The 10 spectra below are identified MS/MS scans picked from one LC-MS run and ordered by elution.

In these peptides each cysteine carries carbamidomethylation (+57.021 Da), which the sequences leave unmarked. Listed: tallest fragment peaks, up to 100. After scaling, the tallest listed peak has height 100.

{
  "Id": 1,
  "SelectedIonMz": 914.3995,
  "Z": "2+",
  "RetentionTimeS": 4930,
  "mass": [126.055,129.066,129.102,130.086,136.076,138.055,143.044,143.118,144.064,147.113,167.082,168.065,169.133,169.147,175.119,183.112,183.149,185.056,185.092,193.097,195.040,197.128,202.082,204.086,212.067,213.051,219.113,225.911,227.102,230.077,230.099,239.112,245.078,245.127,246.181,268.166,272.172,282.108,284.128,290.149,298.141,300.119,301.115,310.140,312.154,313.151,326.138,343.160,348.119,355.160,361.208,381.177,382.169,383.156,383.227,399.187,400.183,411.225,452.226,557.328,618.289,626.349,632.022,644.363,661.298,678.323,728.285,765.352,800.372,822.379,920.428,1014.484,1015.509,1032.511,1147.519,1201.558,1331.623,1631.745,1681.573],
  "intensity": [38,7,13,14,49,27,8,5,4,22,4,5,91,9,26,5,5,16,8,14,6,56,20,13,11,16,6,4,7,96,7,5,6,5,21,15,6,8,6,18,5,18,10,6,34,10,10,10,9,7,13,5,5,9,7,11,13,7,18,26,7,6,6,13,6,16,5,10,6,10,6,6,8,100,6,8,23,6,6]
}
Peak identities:
y1 +K 147.113
y2 +V 246.181
y3 +D 361.208
y5 +PV 557.328
y6 +S 644.363
y8 +EM[+15.9949] 920.428
b2 +DN 230.077
b3 +L 343.160
b4 +G 400.183
y1-H2O 129.102
y1-NH3 130.086
y6-H2O 626.349
y11-CH4SO 1201.558
b2-H2O 212.067
b2-NH3 213.051
b3-NH3 326.138
b4-H2O 382.169
b4-NH3 383.156
a2 202.082
internal-PVD 312.154
internal-SPVD 399.187
internal-PVDV 411.225
Y immonium 136.076
Best candidate: DNLGYTDEEM[+15.9949]SPVDVK
Confidence: very high, 99%
Bond coverage: 9 of 15
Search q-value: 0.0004

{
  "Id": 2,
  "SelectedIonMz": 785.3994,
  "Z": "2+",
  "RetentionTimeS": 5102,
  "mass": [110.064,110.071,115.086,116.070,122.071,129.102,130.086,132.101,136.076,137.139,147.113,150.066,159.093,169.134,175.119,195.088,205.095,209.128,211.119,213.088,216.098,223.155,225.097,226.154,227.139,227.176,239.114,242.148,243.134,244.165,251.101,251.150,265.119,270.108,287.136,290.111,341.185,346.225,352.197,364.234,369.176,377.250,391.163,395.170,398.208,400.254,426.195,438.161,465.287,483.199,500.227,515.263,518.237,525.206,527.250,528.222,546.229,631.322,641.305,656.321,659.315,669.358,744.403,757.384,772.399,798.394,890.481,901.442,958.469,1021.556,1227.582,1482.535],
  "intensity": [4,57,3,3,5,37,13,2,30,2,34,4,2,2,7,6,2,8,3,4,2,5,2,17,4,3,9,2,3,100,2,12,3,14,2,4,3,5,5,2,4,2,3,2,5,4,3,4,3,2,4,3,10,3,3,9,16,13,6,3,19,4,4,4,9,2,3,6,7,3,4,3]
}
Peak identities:
y1 +K 147.113
y2 +P 244.165
y4 +GV 400.254
y7 +GPD 669.358
y8 +E 798.394
b5 546.229
b6 +L 659.315
b7 +I 772.399
b8 +E 901.442
b9 +G 958.469
y1-H2O 129.102
y1-NH3 130.086
y2-H2O 226.154
y2-NH3 227.139
b3-H2O 290.111
b4-H2O 391.163
b5-H2O 528.222
b6-H2O 641.305
a5 518.237
a6 631.322
a7 744.403
internal-TH-CO 211.119
internal-PD 213.088
internal-HL-CO 223.155
internal-LI 227.176
internal-TH 239.114
internal-IE 243.134
internal-SY 251.101
internal-HL 251.150
internal-YT 265.119
internal-GPD 270.108
internal-THL 352.197
internal-HLI 364.234
internal-PDGV 369.176
internal-YTHL 515.263
H immonium 110.071
Y immonium 136.076
Best candidate: GSYTHLIEGPDGVPK
Confidence: very high, 99%
Bond coverage: 8 of 14
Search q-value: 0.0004

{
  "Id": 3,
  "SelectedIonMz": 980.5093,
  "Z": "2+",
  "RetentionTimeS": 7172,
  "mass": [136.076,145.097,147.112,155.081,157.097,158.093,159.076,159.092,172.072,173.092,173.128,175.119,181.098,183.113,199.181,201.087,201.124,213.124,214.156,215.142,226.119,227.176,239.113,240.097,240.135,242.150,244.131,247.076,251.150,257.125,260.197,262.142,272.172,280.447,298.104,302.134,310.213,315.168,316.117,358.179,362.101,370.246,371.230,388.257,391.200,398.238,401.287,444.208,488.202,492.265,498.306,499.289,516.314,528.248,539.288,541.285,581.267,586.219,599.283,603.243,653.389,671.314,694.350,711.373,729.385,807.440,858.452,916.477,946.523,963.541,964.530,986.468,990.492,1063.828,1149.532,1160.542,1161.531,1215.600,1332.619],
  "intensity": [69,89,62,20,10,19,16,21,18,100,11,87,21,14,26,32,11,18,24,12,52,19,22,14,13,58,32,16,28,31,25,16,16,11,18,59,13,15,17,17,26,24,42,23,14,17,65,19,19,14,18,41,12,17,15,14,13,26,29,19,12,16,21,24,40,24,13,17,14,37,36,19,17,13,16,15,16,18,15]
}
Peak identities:
y1 +K 147.112
y2 +L 260.197
y3 +Q 388.257
y4 +Q 516.314
y8 990.492
b2 +TA 173.092
b3 +E 302.134
b5 +AD 488.202
b7 +KL 729.385
y3-H2O 370.246
y3-NH3 371.230
y4-H2O 498.306
y4-NH3 499.289
y7-NH3 858.452
b2-H2O 155.081
b7-H2O 711.373
a2 145.097
internal-EAD-H2O 298.104
internal-ADK 315.168
internal-EAD 316.117
internal-DMD 362.101
internal-EADK 444.208
Best candidate: TAEADKLQLDMDIQQLK
Confidence: very high, 99%
Bond coverage: 9 of 16
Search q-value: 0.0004

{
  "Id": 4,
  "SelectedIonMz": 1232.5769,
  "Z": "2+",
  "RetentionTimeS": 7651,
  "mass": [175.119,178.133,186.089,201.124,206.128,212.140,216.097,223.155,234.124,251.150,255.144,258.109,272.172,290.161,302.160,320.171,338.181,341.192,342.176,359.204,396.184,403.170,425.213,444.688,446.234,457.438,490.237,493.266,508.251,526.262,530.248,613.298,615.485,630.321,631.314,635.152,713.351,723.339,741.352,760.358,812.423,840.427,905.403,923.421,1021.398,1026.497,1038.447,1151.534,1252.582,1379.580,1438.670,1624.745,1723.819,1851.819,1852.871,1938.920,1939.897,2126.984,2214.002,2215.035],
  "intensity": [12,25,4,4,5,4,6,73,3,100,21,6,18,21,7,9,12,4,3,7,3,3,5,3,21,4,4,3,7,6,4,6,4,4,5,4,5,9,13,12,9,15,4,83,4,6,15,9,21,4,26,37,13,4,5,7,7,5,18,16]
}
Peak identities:
y1 +R 175.119
y2 +P 272.172
y3 +S 359.204
y4 +S 446.234
y8 760.358
y9 +Y 923.421
y10 +D 1038.447
y11 +I 1151.534
y12 +T 1252.582
y13 +W 1438.670
y14 +W 1624.745
y15 +V 1723.819
y17 +SQ 1938.920
y19 +ST 2126.984
y20 +S 2214.002
b2 +HL 251.150
b3 +S 338.181
b4 +S 425.213
b5 +T 526.262
b6 +S 613.298
b7 +Q 741.352
b8 +V 840.427
b9 +W 1026.497
y2-NH3 255.144
y3-H2O 341.192
y3-NH3 342.176
y9-H2O 905.403
b3-H2O 320.171
b5-H2O 508.251
b7-H2O 723.339
a2 223.155
a8 812.423
internal-GAG 186.089
internal-LS 201.124
internal-SQ 216.097
internal-AGE 258.109
Best candidate: HLSSTSQVWWTIDYGAGESSPR
Confidence: very high, 99%
Bond coverage: 17 of 21
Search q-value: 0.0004

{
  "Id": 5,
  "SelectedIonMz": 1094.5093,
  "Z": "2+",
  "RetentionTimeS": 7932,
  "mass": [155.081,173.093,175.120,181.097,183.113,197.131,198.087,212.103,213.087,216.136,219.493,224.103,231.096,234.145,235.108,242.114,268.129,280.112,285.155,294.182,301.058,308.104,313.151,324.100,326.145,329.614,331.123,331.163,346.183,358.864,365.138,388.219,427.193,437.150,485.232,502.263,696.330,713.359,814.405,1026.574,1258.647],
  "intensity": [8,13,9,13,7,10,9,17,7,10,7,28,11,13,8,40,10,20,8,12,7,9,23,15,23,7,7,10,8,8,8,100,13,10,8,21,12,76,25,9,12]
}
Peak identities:
y2 +SK 234.145
y4 +PG 388.219
y5 +N 502.263
y7 +PN 713.359
y8 +T 814.405
y12 1258.647
b4 331.163
y2-H2O 216.136
y5-NH3 485.232
y7-NH3 696.330
b3-H2O 242.114
b4-H2O 313.151
internal-PG 155.081
internal-TA 173.093
internal-PN 212.103
internal-ET-H2O 213.087
internal-ET 231.096
internal-AY 235.108
internal-CF-CO 280.112
internal-CF 308.104
internal-YC 324.100
internal-PNN 326.145
internal-TPNN 427.193
internal-CFE 437.150
Best candidate: GTTAYCFETMLVTPNNPGSK
Confidence: high, 90%
Bond coverage: 7 of 19
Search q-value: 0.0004

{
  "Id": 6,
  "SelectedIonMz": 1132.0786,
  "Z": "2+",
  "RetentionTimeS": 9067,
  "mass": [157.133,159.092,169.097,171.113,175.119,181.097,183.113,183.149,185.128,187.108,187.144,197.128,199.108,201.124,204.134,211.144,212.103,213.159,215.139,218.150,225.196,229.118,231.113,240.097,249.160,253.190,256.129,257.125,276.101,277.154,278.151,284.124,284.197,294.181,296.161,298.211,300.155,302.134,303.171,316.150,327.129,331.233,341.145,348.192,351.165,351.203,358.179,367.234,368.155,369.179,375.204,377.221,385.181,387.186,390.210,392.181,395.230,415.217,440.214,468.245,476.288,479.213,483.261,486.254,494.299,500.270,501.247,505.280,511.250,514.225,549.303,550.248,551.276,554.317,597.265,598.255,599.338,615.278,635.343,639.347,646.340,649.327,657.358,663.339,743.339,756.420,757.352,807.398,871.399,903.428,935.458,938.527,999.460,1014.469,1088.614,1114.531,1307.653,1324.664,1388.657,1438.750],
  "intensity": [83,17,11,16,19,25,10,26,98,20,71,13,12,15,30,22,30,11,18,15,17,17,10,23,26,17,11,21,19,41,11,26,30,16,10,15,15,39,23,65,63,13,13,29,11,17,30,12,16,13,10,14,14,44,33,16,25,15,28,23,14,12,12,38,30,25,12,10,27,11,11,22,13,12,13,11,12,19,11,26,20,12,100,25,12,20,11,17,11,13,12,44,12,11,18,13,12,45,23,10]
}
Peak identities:
y2 +GK 204.134
y3 +W 390.210
y5 +QQ 646.340
y7 +EQ 903.428
y11 1388.657
b2 +AI 185.128
b3 +V 284.197
b5 +SD 486.254
b6 +L 599.338
y2-NH3 187.108
y4-NH3 501.247
y6-NH3 757.352
y8-NH3 1014.469
y9-CH4SO 1114.531
y11-CH4SO 1324.664
b5-H2O 468.245
a2 157.133
internal-VSD-H2O 284.124
internal-VSD 302.134
internal-SDL 316.150
internal-PIM[+15.9949] 358.179
internal-QQQ 385.181
internal-DLY 392.181
internal-IVSD 415.217
internal-SDLY 479.213
internal-QEQQ 514.225
internal-PIM[+15.9949]QE 615.278
internal-PIM[+15.9949]QEQ 743.339
W immonium 159.092
Best candidate: AIVSDLYLPIM[+15.9949]QEQQQWGK
Confidence: very high, 99%
Bond coverage: 9 of 18
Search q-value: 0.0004

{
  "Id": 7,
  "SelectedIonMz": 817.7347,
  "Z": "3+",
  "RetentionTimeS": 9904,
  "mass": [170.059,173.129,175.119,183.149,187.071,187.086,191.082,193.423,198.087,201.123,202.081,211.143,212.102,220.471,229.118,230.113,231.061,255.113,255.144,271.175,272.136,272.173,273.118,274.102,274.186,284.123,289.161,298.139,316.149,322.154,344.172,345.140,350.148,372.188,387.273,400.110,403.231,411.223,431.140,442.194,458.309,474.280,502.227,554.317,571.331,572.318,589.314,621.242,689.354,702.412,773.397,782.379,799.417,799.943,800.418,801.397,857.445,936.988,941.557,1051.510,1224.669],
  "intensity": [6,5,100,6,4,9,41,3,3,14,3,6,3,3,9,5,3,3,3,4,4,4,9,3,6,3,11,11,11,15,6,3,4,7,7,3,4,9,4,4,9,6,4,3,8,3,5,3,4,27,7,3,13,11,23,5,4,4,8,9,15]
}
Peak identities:
y1 +R 175.119
y3 +LW 474.280
y4 +P 571.331
y8 941.557
y11 +PGE 1224.669
y14^2 +AFR 799.943
y15^2 +D 857.445
y19^2 1051.510
b2 +YW 350.148
y2-NH3 344.172
y4-NH3 554.317
a2 322.154
internal-DAS 274.102
internal-PGE 284.123
internal-ASDA 345.140
Best candidate: YWDDASDAFRPGEGSLLPLWR
Confidence: high, 90%
Bond coverage: 8 of 20
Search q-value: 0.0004

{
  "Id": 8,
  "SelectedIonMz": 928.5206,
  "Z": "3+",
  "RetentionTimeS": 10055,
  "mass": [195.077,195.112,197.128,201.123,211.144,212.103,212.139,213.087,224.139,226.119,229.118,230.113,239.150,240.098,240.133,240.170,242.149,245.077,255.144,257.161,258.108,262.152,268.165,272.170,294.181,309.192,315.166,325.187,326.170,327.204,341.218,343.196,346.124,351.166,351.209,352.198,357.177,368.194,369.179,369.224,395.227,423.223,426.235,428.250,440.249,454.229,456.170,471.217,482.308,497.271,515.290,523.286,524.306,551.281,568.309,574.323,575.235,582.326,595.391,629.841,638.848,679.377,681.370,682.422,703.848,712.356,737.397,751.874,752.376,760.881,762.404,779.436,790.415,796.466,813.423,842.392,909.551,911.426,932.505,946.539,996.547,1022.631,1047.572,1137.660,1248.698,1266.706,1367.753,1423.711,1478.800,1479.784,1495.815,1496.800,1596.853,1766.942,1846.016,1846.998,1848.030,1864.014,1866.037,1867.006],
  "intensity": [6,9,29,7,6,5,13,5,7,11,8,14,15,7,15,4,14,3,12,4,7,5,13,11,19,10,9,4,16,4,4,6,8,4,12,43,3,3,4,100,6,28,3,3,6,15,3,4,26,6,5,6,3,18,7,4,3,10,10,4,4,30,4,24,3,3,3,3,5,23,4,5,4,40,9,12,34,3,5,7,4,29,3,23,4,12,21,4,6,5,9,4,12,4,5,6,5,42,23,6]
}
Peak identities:
y2 +PR 272.170
y3 +P 369.224
y4 +L 482.308
y5 +I 595.391
y6 +S 682.422
y7 +N 796.466
y8 +L 909.551
y9 +I 1022.631
y10 +D 1137.660
y11 +E 1266.706
y12 +T 1367.753
y13 +Q 1495.815
y14 +T 1596.853
y16 +GL 1766.942
y17 +P 1864.014
y17^2 932.505
y18^2 +K 996.547
b3 +GAL 242.149
y2-NH3 255.144
y3-NH3 352.198
y7-NH3 779.436
y11-H2O 1248.698
y14-NH3^2 790.415
y17-H2O 1846.016
y17-NH3 1846.998
b3-H2O 224.139
internal-PP 195.112
internal-PV 197.128
internal-SI 201.123
internal-LP 211.144
internal-TQ-H2O 212.103
internal-VE 229.118
internal-TQ 230.113
internal-EQ-H2O 240.098
internal-ED 245.077
internal-QK 257.161
internal-EQ 258.108
internal-PGL 268.165
internal-PPV 294.181
internal-LNS 315.166
internal-LTQ-H2O 325.187
internal-PVE 326.170
internal-ILN 341.218
internal-LTQ 343.196
internal-TED 346.124
internal-VEQ 357.177
internal-PPVE 423.223
internal-ILNS 428.250
internal-PVEQ 454.229
internal-PGLTQ 497.271
internal-PPVEQ 551.281
internal-PVEQK 582.326
internal-PPVEQK 679.377
Best candidate: GALPPVEQKPGLTQTEDILNSILPPR
Confidence: very high, 99%
Bond coverage: 17 of 25
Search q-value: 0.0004

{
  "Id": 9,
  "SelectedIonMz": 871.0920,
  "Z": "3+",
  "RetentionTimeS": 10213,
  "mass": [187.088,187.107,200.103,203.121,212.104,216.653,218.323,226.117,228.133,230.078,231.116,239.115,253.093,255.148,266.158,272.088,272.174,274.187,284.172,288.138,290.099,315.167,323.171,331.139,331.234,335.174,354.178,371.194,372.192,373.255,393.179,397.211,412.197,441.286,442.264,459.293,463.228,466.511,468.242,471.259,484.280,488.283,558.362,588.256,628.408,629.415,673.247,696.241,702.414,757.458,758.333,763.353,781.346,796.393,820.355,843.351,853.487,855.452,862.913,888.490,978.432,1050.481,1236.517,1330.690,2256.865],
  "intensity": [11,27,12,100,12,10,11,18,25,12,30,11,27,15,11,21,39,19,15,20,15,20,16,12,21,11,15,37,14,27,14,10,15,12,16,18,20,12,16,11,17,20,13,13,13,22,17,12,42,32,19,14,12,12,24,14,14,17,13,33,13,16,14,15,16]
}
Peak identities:
y3 +ALK 331.234
y4 +Q 459.293
y5 +V 558.362
y7 +GS 702.414
y8 +W 888.490
b2 +VM 231.116
b3 +G 288.138
b10 1050.481
y4-H2O 441.286
y4-NH3 442.264
b8-NH3 781.346
a2 203.121
internal-SDS-H2O 272.088
internal-SDS 290.099
internal-SVQ 315.167
internal-WGS 331.139
internal-PLHD 463.228
Best candidate: VMGADNPLHDWVSDSVWGSVQALK
Confidence: high, 90%
Bond coverage: 8 of 23
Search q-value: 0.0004

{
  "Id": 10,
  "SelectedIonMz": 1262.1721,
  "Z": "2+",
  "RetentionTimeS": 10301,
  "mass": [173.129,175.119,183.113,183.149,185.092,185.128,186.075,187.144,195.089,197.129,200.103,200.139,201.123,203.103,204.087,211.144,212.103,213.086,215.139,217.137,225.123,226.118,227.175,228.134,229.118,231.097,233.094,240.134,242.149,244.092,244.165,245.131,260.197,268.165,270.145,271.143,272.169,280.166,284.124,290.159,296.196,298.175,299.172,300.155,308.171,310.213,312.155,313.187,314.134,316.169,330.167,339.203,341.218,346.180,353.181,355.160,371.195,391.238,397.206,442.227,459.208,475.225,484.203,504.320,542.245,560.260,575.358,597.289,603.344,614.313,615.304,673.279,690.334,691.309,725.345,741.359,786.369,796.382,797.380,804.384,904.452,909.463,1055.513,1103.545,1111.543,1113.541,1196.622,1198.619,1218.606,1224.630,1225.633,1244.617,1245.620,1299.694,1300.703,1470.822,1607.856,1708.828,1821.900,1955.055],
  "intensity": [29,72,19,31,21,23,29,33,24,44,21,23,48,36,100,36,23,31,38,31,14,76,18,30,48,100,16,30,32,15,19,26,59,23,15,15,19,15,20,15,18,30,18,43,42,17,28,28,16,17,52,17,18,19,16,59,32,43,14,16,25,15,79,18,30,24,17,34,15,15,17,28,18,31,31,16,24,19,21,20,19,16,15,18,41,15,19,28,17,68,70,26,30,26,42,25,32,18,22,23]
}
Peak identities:
y2 +LK 260.197
y3 +M 391.238
y4 +L 504.320
y5 +A 575.358
y11 1299.694
b2 +TE 231.097
b3 +V 330.167
b4 +E 459.208
b5 +T 560.260
b7 +ML 804.384
b10 +LHG 1111.543
b11 +L 1224.630
b2-H2O 213.086
b3-H2O 312.155
b5-H2O 542.245
b6-H2O 673.279
b7-H2O 786.369
a2 203.103
internal-GLP 268.165
internal-LHG 308.171
internal-LQA 313.187
internal-ALM 316.169
internal-LPQ 339.203
internal-TML 346.180
internal-ELQ-H2O 353.181
internal-PQE 355.160
internal-ELQ 371.195
internal-ELQA 442.227
internal-ETML 475.225
internal-PQEE 484.203
internal-PQEEL 597.289
internal-PQEELQ 725.345
b11 iso1 1225.633
Best candidate: TEVETMLLHGLPQEELQALMLK
Confidence: very high, 99%
Bond coverage: 11 of 21
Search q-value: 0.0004

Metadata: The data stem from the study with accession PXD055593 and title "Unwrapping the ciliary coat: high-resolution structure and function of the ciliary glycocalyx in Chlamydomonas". The biological source of the sample is Chlamydomonas reinhardtii. Digestion enzyme: trypsin. Measured on Q Exactive HF (HCD).